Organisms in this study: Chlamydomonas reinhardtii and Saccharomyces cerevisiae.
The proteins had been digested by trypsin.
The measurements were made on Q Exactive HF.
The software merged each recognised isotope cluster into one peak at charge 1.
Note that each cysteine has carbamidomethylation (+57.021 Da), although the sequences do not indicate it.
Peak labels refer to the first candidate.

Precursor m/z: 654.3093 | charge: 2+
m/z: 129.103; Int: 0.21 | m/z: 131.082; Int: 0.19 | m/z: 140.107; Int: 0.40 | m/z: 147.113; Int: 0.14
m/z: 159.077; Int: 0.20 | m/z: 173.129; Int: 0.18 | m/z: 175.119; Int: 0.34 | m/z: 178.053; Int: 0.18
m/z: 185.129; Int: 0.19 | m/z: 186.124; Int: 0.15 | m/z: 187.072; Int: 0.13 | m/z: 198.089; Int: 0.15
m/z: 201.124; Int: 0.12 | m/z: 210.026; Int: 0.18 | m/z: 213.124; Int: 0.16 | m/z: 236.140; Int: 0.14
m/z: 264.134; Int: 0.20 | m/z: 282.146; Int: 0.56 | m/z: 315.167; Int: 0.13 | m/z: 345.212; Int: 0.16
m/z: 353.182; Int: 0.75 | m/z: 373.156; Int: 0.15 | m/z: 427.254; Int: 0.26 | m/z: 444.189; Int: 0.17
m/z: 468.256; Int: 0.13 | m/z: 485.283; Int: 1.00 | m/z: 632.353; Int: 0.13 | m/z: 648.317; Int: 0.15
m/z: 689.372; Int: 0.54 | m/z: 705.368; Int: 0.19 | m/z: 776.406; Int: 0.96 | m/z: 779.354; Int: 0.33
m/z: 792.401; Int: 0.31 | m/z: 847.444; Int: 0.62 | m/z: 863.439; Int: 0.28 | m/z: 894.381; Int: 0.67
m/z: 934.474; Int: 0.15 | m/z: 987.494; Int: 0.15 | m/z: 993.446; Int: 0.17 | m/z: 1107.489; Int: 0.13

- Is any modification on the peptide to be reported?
  No, nothing to report.

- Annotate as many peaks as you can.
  {"173.13": "a2", "175.12": "y1", "201.12": "b2", "315.17": "b3", "648.32": "y5", "779.35": "y6", "894.38": "y7", "993.45": "y8", "1107.49": "y9"}

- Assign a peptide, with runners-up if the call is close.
    LSNVDMCELAR, 99%

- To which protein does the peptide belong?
  AMP deaminase (AMD1, P15274, Saccharomyces cerevisiae), residues 732 to 742.

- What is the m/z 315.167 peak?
  The peak at m/z 315.167 comes from b3, that is, the first 3 residues (LSN), charge 1+.

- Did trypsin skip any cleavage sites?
  No, none.

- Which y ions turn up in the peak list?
  y1, y5, y6, y7, y8 and y9.